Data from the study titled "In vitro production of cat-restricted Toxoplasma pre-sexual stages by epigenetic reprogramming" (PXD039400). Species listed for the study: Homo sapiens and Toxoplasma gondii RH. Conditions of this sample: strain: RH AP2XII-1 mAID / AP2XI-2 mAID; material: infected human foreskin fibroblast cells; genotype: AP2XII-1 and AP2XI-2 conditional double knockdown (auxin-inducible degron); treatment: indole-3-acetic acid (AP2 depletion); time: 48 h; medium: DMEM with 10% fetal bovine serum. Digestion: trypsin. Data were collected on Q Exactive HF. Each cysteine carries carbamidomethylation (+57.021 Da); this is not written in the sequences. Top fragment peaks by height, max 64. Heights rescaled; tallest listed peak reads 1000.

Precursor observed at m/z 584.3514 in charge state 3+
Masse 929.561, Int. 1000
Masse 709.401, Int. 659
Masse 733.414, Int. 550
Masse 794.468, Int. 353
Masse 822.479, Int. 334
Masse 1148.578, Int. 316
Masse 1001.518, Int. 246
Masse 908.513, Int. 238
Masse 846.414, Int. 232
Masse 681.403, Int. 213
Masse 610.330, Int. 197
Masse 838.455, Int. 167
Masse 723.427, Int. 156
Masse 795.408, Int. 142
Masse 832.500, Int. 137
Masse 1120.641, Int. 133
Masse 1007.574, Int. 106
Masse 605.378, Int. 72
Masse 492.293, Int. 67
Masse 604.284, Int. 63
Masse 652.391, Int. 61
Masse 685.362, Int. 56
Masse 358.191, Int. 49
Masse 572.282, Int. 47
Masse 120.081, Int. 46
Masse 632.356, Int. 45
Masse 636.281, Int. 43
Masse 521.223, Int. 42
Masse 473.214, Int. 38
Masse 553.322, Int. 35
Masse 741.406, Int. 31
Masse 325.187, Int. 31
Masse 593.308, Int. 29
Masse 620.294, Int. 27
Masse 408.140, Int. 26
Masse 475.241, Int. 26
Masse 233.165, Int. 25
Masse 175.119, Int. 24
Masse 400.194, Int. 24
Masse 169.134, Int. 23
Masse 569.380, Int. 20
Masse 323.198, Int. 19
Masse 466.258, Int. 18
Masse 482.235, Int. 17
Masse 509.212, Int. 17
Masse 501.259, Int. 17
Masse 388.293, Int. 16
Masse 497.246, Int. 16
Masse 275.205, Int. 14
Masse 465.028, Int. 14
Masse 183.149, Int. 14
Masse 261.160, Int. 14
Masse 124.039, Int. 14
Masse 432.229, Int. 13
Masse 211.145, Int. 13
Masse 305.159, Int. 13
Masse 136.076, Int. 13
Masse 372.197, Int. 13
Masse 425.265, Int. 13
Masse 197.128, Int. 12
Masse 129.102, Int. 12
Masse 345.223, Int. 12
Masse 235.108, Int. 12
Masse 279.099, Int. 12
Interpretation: NREPLVIPVQLFAVR, 0.99
Elemental formula: C81H135N23O20 | Monoisotopic mass: 1750.0254 Da | Intensity explained: 46% | Precursor neutral mass: 1750.032 Da | Order not shown by the fragments: N1-E3, V9-Q10, A13-V14
Peak labels: y8 929.561, b6 709.401, b7 822.479, a6 681.403, b5 610.330, y7 832.500, y5 605.378, y4 492.293, immonium F 120.081, internal-PVQ 325.187, b5-NH3 593.308, internal-LF-CO 233.165, y1 175.119, b3 400.194, internal-PV-CO 169.134, b4 497.246, internal-PL-CO 183.149, internal-LF 261.160, internal-PL 211.145, a3 372.197, internal-PV 197.128, y3 345.223